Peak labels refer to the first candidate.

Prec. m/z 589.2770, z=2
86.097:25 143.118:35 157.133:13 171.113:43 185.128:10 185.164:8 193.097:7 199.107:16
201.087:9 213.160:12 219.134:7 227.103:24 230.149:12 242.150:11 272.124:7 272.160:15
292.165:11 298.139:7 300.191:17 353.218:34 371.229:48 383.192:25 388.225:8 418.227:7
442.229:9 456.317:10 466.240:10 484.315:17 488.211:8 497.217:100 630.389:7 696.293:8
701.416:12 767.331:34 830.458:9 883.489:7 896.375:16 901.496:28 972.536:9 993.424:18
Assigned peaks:
  86.097 imm L/I
  157.133 a2
  185.128 b2
  298.139 int APE
  466.240 y4
  488.211 y9-H2O^2
  497.217 y9^2
  696.293 y6
  767.331 y7
  896.375 y8
  993.424 y9
Top candidate: LAPEADDAGYR, 99%
PTMs: none; Formula: C50H76N14O19; Monoisotopic mass: 1176.5411 Da; Cleavages seen: 5 of 10; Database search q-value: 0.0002; Precursor neutral mass: 1176.539 Da

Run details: Digestion protease: trypsin. Data were collected with HCD fragmentation on Q Exactive.